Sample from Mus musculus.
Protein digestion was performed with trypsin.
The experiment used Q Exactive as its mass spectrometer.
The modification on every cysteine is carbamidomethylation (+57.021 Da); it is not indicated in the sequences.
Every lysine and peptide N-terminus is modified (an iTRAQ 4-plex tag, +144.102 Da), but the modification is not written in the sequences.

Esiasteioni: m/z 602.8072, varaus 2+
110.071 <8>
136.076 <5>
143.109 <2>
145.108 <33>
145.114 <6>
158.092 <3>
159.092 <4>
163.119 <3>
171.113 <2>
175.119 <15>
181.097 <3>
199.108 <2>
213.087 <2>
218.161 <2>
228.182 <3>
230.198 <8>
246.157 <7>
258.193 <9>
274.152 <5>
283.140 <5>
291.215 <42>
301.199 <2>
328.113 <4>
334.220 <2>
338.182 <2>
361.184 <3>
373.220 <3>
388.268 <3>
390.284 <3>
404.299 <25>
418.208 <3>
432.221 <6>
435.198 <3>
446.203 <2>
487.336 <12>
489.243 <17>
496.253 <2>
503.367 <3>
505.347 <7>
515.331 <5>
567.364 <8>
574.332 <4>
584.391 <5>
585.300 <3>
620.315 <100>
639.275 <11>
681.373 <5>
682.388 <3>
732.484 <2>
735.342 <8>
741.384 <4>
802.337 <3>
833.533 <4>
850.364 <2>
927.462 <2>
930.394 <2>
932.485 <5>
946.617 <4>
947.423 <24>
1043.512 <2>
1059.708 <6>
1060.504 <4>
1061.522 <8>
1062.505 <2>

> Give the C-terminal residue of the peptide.
Arginine, i.e. R.

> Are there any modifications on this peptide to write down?
No, nothing to report.

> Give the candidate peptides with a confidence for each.
IPDDPANYR
How sure: firm

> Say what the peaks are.
y1: 175.119
y2: 338.182
y5: 620.315
y6: 735.342
y7: 850.364
y8: 947.423
b1: 258.193
b4: 585.300
y1-17: 158.092
y3-17: 435.198
y8-17: 930.394
a1: 230.198
PAN internal: 283.140
PDD internal: 328.113
PANY internal: 446.203
Y immonium: 136.076
tag ion: 145.108

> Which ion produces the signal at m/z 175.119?
m/z 175.119 is due to y1, that is, the last residue (R), charge 1+.

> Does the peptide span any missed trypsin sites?
None were missed.

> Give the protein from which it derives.
PGAP2-interacting protein (Cwh43, Q91YL7), residues 645 to 653.

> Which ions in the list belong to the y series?
y1, y2, y5, y6, y7 and y8.